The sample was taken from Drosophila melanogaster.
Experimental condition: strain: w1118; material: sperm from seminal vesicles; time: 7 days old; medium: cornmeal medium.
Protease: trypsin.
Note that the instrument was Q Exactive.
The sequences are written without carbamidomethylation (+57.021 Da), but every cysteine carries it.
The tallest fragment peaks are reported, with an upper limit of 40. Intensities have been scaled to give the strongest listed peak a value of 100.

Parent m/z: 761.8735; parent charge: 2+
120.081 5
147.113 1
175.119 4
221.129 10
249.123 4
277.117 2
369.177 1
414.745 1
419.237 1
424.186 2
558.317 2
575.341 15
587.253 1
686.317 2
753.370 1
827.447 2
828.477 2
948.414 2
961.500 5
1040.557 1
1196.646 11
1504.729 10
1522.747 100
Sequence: EFFYVFDPFRR, 90%
Elemental formula: C76H99N17O17; Error: -5.3 ppm; Bonds covered: 6 of 10; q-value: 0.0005; From protein: MIP05510p (CG12973, Q9VP43); Order taken from the database: E1-F2, F6-D7, P8-R10
Peaks accounted for:
120.081: imm F
175.119: y(1)
249.123: a(2)
277.117: b(2)
424.186: b(3)
558.317: y(4)-NH3
575.341: y(4)
587.253: b(4)
686.317: b(5)
753.370: p-NH3(2+)
948.414: b(7)
1522.747: p